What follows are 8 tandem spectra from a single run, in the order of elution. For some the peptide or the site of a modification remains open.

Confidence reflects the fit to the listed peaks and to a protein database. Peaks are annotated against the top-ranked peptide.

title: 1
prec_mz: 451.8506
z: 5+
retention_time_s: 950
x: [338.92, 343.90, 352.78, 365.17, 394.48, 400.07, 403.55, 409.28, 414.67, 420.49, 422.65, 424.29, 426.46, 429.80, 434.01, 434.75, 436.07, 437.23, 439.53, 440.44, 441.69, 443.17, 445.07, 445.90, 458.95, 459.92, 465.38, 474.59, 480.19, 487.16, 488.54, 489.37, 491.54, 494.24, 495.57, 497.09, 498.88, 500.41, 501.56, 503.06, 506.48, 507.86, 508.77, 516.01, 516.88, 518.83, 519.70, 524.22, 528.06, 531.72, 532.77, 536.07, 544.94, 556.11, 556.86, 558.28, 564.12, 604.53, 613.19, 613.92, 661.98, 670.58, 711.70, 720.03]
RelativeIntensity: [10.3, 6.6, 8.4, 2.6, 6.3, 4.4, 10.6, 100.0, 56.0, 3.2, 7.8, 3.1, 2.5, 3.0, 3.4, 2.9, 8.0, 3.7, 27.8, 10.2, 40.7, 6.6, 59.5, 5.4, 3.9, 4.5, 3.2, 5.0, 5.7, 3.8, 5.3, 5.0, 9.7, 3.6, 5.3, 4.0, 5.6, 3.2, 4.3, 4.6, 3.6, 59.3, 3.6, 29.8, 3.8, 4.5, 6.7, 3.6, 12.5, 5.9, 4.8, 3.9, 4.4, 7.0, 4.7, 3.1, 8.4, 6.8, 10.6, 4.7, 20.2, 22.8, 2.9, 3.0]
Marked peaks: y6^2 = 352.78, y9^2 = 516.01, y11^3 = 414.67, y13^3 = 491.54, b8^2 = 507.86, y7^2 or b10^3 = 409.28, b10^2 or y11-NH3^2 = 613.19
Best hit: YIHELKDDPNNVLPFKKGK (prob. 55%)

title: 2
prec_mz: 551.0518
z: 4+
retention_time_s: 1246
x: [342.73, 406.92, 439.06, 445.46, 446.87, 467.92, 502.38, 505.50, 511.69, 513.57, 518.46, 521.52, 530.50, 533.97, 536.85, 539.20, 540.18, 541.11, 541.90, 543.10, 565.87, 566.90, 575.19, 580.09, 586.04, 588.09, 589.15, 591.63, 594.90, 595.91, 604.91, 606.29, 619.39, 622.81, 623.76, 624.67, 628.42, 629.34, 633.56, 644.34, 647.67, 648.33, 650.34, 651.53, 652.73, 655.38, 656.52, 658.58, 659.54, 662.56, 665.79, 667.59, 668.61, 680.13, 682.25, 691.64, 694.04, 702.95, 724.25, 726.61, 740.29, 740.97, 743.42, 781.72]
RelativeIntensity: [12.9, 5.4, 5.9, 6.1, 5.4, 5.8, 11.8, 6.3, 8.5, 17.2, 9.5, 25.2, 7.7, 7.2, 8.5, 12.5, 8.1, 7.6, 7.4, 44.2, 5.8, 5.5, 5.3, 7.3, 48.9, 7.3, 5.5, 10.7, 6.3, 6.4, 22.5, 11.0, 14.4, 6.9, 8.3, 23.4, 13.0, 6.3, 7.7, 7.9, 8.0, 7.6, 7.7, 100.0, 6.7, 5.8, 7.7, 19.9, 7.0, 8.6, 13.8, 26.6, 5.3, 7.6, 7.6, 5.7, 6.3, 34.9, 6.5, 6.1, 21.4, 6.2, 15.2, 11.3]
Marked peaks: none made
Best hit: not identified

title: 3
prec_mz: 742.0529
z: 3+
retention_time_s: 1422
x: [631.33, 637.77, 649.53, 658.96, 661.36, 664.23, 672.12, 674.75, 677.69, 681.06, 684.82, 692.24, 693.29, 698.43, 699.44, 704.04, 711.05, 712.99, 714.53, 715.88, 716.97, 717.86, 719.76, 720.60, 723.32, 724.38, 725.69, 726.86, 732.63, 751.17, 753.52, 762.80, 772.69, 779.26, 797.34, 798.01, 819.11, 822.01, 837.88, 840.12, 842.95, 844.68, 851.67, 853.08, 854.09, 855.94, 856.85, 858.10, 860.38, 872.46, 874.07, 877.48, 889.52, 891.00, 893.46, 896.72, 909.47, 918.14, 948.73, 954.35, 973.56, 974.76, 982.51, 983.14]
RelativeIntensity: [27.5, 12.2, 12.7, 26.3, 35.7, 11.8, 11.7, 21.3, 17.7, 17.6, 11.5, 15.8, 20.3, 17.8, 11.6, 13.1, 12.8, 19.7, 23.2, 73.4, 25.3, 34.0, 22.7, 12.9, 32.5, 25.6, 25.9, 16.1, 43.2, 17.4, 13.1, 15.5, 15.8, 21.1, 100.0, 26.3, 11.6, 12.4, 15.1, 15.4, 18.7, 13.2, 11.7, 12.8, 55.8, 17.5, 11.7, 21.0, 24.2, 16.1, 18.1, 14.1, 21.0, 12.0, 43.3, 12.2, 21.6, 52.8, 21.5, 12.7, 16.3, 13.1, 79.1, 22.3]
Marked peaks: y8 = 889.52, y12^2 = 658.96, y13^2 = 715.88, y14^2 = 797.34, y15^2 = 854.09, y16^2 = 918.14, y17^2 = 982.51, b5 = 631.33
Best hit: FLEQLYNPTQTSQSPQKSK (prob. 90%)
Precursor mass error: +8.9 ppm
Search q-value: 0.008

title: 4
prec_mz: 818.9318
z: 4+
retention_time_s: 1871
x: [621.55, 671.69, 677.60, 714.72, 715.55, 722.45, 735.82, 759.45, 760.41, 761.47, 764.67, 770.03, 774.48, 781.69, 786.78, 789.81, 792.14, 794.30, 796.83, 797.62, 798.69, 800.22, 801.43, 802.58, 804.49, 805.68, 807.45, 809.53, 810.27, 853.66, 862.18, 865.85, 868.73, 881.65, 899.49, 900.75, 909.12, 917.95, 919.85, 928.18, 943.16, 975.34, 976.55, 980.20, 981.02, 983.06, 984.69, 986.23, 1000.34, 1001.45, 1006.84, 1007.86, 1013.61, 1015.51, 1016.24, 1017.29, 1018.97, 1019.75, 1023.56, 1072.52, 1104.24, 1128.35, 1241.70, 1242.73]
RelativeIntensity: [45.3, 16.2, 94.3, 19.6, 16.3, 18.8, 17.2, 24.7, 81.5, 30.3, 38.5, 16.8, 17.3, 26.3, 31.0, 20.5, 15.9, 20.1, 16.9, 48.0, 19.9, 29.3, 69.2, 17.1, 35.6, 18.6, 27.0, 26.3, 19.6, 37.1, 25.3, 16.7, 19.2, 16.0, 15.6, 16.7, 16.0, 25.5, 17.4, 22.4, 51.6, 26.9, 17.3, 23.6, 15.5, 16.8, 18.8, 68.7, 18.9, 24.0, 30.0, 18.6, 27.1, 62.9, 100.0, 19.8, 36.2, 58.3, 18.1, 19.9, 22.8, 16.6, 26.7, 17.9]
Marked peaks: none made
Best hit: none found

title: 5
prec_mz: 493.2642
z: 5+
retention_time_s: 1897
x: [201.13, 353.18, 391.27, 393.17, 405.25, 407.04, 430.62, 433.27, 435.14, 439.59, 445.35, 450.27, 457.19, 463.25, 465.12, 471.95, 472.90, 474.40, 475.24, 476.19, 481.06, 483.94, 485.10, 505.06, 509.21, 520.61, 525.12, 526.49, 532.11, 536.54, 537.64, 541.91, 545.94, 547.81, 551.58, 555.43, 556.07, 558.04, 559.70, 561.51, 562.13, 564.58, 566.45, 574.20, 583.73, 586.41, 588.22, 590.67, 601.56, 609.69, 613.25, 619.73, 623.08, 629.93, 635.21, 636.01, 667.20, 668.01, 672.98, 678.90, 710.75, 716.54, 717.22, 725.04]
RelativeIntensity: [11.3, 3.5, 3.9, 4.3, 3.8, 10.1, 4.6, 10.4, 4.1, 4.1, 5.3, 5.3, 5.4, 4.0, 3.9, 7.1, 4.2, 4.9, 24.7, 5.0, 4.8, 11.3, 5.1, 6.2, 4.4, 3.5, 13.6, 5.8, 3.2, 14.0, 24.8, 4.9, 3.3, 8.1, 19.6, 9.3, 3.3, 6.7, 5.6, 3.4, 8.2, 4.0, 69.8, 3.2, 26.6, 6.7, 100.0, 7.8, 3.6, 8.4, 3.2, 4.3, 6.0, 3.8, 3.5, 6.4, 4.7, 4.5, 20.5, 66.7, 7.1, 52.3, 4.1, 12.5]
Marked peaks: y9^2 = 536.54, y10^2 = 609.69, y10^3 = 407.04, y12^2 = 725.04, y12^3 = 483.94, y14^3 = 555.43, y17^3 = 678.90, y18^3 = 716.54, b2 = 201.13
Best hit: ISDIEKLSQDDFENIKNLGRK (prob. 85%)
Precursor mass error: +1.4 ppm
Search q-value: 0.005

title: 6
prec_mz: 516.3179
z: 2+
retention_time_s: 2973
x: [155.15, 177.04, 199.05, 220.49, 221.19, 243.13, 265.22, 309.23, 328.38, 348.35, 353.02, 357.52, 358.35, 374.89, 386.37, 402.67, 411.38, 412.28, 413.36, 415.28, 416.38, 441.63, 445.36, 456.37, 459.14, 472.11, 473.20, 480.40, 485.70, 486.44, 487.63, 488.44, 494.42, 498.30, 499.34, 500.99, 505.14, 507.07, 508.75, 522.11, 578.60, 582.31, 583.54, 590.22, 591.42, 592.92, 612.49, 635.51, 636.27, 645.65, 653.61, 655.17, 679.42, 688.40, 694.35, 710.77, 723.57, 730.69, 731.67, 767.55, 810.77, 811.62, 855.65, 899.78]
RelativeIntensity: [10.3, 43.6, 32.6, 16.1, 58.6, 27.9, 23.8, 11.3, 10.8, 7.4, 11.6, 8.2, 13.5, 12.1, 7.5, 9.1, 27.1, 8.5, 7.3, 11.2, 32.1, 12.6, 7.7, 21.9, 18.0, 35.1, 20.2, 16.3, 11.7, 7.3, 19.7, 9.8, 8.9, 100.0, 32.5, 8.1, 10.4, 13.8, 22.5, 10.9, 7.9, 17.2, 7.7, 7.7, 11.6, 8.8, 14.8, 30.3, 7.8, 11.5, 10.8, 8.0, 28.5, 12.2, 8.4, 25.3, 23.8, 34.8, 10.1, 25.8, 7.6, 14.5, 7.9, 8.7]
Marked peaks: none made
Best hit: not identified

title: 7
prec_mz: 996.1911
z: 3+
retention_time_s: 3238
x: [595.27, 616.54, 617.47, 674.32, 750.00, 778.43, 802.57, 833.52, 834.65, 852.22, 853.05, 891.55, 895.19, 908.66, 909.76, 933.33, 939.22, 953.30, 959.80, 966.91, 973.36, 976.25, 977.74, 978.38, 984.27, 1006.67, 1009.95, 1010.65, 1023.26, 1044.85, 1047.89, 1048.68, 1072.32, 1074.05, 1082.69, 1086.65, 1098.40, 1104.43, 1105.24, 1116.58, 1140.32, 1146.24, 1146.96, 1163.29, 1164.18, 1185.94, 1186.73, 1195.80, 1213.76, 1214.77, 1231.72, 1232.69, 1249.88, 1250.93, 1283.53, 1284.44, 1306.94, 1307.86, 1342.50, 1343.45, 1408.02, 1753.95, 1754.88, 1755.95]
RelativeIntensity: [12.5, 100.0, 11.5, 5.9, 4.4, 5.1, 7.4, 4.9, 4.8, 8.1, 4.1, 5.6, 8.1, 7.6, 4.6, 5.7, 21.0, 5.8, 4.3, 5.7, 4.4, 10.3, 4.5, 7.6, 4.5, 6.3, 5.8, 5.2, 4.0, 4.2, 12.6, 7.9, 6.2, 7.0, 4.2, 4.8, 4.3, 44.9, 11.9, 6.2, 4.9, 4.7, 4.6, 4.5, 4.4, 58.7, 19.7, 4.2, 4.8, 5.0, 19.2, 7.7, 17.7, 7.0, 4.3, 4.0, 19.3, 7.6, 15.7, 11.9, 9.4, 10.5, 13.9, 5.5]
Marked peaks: y4 = 595.27, y10 = 1231.72, y10^2 = 616.54, y13^2 = 802.57, y14^2 = 852.22, y15^2 = 908.66, y17^2 = 1047.89, y18^2 = 1104.43, y19^2 = 1185.94, y20^2 = 1249.88, y21^2 = 1306.94, y22^2 = 1342.50, y22^3 = 895.19, b17^2 = 976.25, y9-H2O = 1116.58, y10-H2O = 1213.76, y10-NH3 = 1214.77, y10+i = 1232.69
Best hit: GVM[Oxidation]ANKYIDYLVQEDPVLLVDYTRR (prob. 99%)
Precursor mass error: +8.2 ppm
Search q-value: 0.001

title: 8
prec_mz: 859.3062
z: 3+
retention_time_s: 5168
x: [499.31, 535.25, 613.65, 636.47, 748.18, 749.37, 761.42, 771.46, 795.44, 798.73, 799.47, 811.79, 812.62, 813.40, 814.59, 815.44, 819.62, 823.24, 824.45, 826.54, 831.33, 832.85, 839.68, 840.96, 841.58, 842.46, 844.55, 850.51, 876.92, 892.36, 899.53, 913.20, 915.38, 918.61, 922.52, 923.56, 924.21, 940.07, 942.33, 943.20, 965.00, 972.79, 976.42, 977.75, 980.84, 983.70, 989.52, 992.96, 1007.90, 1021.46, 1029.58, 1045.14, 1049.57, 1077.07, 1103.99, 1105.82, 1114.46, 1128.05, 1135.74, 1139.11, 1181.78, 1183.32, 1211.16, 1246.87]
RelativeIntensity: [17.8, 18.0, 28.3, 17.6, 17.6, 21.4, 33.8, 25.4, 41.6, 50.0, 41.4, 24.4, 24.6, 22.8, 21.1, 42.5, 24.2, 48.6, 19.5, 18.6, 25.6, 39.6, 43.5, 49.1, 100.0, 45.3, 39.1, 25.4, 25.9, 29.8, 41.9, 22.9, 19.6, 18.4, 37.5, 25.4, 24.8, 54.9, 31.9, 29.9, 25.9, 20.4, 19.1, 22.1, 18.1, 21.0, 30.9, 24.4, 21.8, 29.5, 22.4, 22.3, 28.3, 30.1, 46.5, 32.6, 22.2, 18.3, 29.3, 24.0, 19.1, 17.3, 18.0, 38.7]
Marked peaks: none made
Best hit: not identified

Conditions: Species listed for the study: Mesomycoplasma hyopneumoniae J and Mesomycoplasma hyopneumoniae 7448. The study compares proteome responses to heat and oxidative stress between a pathogenic (7448) and a non-pathogenic (J) strain of Mycoplasma hyopneumoniae. Cultures of each strain were grown under control or stress conditions, with biological replicates each analysed twice by LC-MS/MS. Protease for the digest: trypsin. Peptides were fragmented with CID and the spectra were recorded on LTQ Orbitrap Elite. Fragments were measured at unit resolution, so match them within 0.5 m/z.